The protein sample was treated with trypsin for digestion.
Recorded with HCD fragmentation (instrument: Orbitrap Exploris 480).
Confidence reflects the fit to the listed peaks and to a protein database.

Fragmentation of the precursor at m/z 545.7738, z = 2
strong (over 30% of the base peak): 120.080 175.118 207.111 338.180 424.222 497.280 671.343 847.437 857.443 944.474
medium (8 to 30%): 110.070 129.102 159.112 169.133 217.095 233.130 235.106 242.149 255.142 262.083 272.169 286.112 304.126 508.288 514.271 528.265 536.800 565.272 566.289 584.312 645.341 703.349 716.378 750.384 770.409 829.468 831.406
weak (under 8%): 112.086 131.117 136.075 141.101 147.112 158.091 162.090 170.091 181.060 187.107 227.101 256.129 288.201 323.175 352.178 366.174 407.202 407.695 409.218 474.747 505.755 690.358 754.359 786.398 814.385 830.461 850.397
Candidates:
1) NM[+15.9949]LAHVAYR (almost certain)
PTMs: oxidation on M2
Elemental formula: C47H75N15O13S
Explained intensity: 20%
Cleavages seen: 7 of 8
Measured neutral mass: 1089.533 Da
Residues the ladder does not order: N1-M2
Peak labels: 175.118: y1, 338.180: y2, 409.218: y3, 508.288: y4, 645.341: y5, 323.175: y5++, 716.378: y6, 829.468: y7, 262.083: b2, 158.091: y1-NH3, 110.070: H immonium, 112.086: R-NH3 immonium, 136.075: Y immonium